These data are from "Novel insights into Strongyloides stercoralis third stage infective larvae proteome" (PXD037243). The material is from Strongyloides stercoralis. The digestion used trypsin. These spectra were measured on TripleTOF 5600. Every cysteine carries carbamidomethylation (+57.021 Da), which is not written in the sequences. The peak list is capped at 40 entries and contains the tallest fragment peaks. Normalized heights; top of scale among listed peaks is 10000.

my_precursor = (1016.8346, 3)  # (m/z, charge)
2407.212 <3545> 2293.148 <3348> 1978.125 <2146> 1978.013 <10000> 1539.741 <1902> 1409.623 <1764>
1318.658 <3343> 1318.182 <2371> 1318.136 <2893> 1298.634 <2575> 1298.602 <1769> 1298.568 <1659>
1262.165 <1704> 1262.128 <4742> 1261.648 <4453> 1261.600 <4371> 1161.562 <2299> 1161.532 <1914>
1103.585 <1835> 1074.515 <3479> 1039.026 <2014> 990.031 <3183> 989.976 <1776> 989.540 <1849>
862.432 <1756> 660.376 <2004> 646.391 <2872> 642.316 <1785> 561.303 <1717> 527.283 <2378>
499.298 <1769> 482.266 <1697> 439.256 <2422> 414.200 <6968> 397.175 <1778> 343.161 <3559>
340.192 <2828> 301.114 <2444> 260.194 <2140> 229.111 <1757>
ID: LDNALDNSEVPLEVIQHSPDSDVWDLK
Conf.: confident, 99%
Elemental formula: C133H206N34O48; Monoisotopic mass: 3047.4724 Da; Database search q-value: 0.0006; Observed mass: 3047.482 Da
Marked peaks: 260.194 (y2), 301.114 (internal DNA), 343.161 (b3), 397.175 (b4-NH3), 414.200 (b4), 439.256 (internal EVPL), 527.283 (b5), 561.303 (y4), 642.316 (b6), 660.376 (y5), 862.432 (y7), 1039.026 (y18++), 1074.515 (y9), 1161.532 (y10), 1261.600 (y22++), 1298.602 (y11), 1318.136 (y23++), 1409.623 (y12-NH3), 1539.741 (y13), 1978.013 (y17), 2293.148 (y20), 2407.212 (y21)